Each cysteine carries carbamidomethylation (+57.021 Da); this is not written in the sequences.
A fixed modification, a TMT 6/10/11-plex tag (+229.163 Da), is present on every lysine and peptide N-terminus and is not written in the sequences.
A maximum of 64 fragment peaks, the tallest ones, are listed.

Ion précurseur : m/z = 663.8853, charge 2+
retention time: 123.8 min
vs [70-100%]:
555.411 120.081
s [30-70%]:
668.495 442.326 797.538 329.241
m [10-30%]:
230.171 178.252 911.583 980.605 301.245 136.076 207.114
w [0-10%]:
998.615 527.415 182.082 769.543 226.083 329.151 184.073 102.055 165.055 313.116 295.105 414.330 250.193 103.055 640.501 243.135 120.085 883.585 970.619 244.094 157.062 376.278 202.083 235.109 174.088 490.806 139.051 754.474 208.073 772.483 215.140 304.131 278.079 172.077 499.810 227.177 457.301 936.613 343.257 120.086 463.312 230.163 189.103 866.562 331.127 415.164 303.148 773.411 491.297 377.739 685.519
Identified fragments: 182.08 -> y1; 329.15 -> y2; 329.24 -> b1; 442.33 -> b2; 555.41 -> b3; 668.50 -> b4; 797.54 -> b5; 911.58 -> b6; 998.62 -> b7; 980.61 -> b7-18; 301.25 -> a1; 414.33 -> a2; 527.42 -> a3; 640.50 -> a4; 769.54 -> a5; 883.59 -> a6; 970.62 -> a7; 174.09 -> int NS-28; 184.07 -> int NS-18; 202.08 -> int NS; 207.11 -> int SF-28; 215.14 -> int LE-28; 226.08 -> int EN-18; 227.18 -> int LL; 235.11 -> int SF; 243.14 -> int LE; 244.09 -> int EN; 313.12 -> int ENS-18; 331.13 -> int ENS; 102.06 -> imm(E); 120.08 -> imm(F); 136.08 -> imm(Y); 230.17 -> intact tag
Ranking:
1. VLLLENSFY (99%)
Modifications: only the fixed ones; Monoisotopic mass: 1325.7434 Da; Precursor mass error: +9.5 ppm; Matched intensity: 86%; Backbone bonds with an ion: 8 of 8; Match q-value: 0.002; Protein match: Acetyl-coenzyme A carboxylase carboxyl transferase subunit alpha (accA, B8FTK8); Location: 213-221; Measured neutral mass: 1325.756 Da; Specificity: one end was not made by the enzyme; Order taken from the database: none

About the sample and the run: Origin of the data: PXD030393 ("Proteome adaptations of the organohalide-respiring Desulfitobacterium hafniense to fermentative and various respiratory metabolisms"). The sample was prepared from Desulfitobacterium hafniense DCB-2. Sample details: strain: DCB-2; material: cells; extract: OFF-Gel peptide fraction; fraction: 01. Proteins were digested with trypsin. Instrument: Orbitrap Fusion Lumos, HCD.